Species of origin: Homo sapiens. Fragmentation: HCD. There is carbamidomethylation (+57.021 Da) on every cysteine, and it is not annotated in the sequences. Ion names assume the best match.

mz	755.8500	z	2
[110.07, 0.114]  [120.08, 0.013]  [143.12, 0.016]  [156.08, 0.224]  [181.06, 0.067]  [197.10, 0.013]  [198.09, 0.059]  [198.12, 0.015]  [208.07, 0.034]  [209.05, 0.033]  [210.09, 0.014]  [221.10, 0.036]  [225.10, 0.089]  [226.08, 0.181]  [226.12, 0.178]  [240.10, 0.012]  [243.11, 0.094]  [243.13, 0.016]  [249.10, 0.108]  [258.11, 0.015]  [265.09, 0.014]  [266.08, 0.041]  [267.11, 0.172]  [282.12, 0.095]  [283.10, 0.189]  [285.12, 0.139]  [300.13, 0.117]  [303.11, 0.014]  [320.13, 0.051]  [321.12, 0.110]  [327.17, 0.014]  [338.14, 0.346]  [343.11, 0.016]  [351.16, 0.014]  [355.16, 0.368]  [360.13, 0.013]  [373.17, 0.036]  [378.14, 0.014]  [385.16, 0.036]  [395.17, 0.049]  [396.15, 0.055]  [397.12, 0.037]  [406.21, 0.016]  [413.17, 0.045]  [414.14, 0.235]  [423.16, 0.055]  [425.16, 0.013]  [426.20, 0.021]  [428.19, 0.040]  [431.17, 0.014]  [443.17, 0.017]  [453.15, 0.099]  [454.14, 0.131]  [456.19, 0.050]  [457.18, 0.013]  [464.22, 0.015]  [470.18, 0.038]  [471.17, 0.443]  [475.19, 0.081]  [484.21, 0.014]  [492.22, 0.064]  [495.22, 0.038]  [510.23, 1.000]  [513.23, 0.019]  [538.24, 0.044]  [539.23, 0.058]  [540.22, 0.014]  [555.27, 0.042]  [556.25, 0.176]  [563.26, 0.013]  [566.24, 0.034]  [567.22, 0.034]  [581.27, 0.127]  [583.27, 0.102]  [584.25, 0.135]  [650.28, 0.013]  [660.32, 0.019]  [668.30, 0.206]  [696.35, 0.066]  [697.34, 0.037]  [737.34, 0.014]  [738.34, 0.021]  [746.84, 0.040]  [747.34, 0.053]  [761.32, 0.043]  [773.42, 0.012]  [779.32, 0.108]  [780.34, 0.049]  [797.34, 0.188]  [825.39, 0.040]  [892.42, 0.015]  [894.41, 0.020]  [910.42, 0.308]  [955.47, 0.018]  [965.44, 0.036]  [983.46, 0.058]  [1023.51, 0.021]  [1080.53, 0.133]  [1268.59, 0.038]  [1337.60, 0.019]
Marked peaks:
y1 +H 156.08
y2 +E 285.12
y4 +PQ 510.23
y5 +A 581.27
y6 +S 668.30
y7 +E 797.34
y8 +I 910.42
y9 +I 1023.51
y10 +G 1080.53
y12 +GM 1268.59
b2 +QN 243.11
b3 +G 300.13
b4 +M 431.17
y2-H2O 267.11
y3-H2O 395.17
y3-NH3 396.15
y4-H2O 492.22
y5-H2O 563.26
y8-H2O 892.42
b2-H2O 225.10
b2-NH3 226.08
b3-H2O 282.12
b3-NH3 283.10
b4-NH3 414.14
b5-H2O 470.18
b5-NH3 471.17
b6-H2O 583.27
b6-NH3 584.25
b7-H2O 696.35
b8-H2O 825.39
b10-H2O 983.46
b13-H2O 1337.60
precursor-H2O++ 746.84
precursor-NH3++ 747.34
internal PQ-CO 198.12
internal PQ 226.12
internal QE-H2O 240.10
internal IE 243.13
internal QE 258.11
internal NGM 303.11
internal PQE 355.16
internal NGMG 360.13
internal APQE 426.20
imm H 110.07
Interpretation: QNGMGIIESAPQEH
P(correct): 0.99
Alternative assignments: nothing close
Mods: none
Chemical formula: C62H99N19O23S
Mass error: -1.8 ppm
From protein: Putative ankyrin repeat domain-containing protein 26-like protein (ANKRD26P1, Q6NSI1)
Position in protein: 302-315
Measured neutral mass: 1509.685 Da